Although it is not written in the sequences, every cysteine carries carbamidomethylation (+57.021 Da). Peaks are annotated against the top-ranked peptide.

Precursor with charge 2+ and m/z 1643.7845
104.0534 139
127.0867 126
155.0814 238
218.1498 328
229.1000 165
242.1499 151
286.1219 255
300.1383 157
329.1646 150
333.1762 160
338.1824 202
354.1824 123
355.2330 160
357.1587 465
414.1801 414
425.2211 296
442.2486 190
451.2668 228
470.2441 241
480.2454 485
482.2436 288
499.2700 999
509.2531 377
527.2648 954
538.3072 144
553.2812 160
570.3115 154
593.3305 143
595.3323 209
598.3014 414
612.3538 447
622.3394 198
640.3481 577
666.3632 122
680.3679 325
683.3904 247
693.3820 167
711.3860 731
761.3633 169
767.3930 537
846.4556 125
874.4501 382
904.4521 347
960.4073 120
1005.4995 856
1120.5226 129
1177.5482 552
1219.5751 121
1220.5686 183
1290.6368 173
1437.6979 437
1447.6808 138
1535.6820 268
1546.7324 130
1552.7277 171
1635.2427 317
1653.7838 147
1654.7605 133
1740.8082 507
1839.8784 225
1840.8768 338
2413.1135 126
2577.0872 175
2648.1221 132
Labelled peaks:
  218.15 y2
  333.18 y3
  480.25 y4
  593.33 y5
  680.37 y6
  767.39 y7
  904.45 y8
  1005.50 y9
  1120.52 y10
  1177.55 y11
  1290.64 y12
  1437.70 y13
  1552.73 y14
  1653.78 y15
  1740.81 y16
  1839.88 y17
  2413.11 y22
  155.08 b2
  286.12 b3
  357.16 b4
  414.18 b5
  527.26 b6
  640.35 b7
  711.39 b8
  874.45 b9
  1219.58 b12
  1447.68 b14
  1546.73 b15
  509.25 b6-H2O
  622.34 b7-H2O
  693.38 b8-H2O
  127.09 a2
  329.16 a4
  499.27 a6
  612.35 a7
  683.39 a8
  846.46 a9
  229.10 internal-PM
  242.15 internal-AGI
  300.14 internal-PMA
  355.23 internal-AGIL
  470.24 internal-PMAGI
  104.05 imm(M)
  1840.88 y17 M+1
Candidate peptides:
1. GPMAGILAYTEDEVVSTDFLGDTHSSIFDAK, 99%
Formula: C145H220N34O51S; Bond coverage: 25 of 30; Source protein: Glyceraldehyde-3-phosphate dehydrogenase, testis-specific (GAPDHS, O14556)

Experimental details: The sample was obtained from Homo sapiens. Conditions of this sample: material: ejaculated spermatozoa. Proteins were proteolysed with trypsin. Fragmentation used: HCD.